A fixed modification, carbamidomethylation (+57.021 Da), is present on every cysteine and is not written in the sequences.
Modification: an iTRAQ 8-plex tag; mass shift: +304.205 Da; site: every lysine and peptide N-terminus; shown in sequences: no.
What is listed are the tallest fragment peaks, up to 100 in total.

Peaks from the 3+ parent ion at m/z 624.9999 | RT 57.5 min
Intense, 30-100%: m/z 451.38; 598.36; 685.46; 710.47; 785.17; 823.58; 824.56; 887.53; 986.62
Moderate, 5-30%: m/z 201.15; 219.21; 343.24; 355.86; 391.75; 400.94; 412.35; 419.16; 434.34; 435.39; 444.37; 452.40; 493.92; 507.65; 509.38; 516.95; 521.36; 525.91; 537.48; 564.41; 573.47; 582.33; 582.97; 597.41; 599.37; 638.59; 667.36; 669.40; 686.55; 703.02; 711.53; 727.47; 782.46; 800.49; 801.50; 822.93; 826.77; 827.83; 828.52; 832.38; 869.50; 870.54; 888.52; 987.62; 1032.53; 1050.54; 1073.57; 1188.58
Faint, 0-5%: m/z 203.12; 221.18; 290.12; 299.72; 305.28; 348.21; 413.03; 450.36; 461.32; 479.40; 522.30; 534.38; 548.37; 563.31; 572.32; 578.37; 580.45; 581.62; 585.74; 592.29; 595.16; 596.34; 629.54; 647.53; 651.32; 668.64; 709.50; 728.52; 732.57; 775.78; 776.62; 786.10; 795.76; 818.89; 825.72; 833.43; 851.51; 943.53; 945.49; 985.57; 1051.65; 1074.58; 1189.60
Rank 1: EYILYSDSM(ox)K, 99%
Modified residues: oxidation on M9
Elemental formula: C70[13C]14H133N17[15N]2O26S
Theoretical neutral mass: 1871.9800 Da
Intensity explained: 70%
Backbone bonds with an ion: 9 of 9
Observed mass: 1871.978 Da
Stretches of unproven order: none
Peak assignments: 343.24 (y3²⁺); 355.86 (b3²⁺); 412.35 (b4²⁺); 434.34 (b1); 435.39 (y5-H2O²⁺); 444.37 (y5²⁺); 451.38 (y1); 452.40 (y1 iso1); 493.92 (b5²⁺); 516.95 (y6-H2O²⁺); 525.91 (y6²⁺); 537.48 (b6²⁺); 582.33 (y7²⁺); 597.41 (b2); 598.36 (y2); 599.37 (y2 iso1); 638.59 (b8²⁺); 685.46 (y3); 686.55 (y3 iso1); 703.02 (b9-H2O²⁺); 710.47 (b3); 711.53 (b3 iso1); 782.46 (y4-H2O); 800.49 (y4); 801.50 (y4 iso1); 823.58 (b4); 824.56 (b4 iso1); 869.50 (y5-H2O); 870.54 (y5-H2O iso1); 887.53 (y5); 888.52 (y5 iso1); 986.62 (b5); 987.62 (b5 iso1); 1050.54 (y6); 1051.65 (y6 iso1); 1073.57 (b6); 1074.58 (b6 iso1); 1188.58 (b7); 1189.60 (b7 iso1)

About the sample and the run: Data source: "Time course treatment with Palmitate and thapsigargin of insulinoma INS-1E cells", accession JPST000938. The sample was obtained from Rattus rattus. Rat INS-1E insulinoma cells were treated with palmitate or thapsigargin over a time course (0, 4, 16, 24 h) in biological duplicate, each set labelled with iTRAQ 8-plex. The study maps the beta-cell proteome response to lipotoxicity and ER stress. The proteins were cleaved with trypsin. Mass spectrometer LTQ Orbitrap Velos, fragmentation CID. The fragment scans are low resolution (about ±0.5 m/z).